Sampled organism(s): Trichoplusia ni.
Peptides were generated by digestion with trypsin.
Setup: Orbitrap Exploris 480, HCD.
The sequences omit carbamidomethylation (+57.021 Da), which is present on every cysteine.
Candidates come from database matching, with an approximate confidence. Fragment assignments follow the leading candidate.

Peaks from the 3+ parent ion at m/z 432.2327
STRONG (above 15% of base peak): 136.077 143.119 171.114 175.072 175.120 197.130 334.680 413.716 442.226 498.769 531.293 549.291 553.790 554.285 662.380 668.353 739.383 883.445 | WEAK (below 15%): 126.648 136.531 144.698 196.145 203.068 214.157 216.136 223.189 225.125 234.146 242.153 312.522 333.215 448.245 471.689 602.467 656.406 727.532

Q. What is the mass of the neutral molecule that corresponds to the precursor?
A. 1293.676 Da, i.e. (m/z − 1.00728) × 3.

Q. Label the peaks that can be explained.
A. y1 +R = 175.120, y4 +EVQ = 531.293, y5 +H = 668.353, y5++ = 334.680, y7++ +SA = 413.716, y8 +G = 883.445, y8++ = 442.226, y9++ +L = 498.769, b2 +AV = 171.114, y10-H2O++ = 553.790, y10-NH3++ = 554.285, a2 = 143.119, internal QL-CO = 214.157, internal QL = 242.153

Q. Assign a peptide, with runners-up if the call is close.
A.
1. AVQLGSAHEVQR	firm

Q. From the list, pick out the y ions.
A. y1, y4, y5, y7, y8 and y9.

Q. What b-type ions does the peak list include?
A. b2.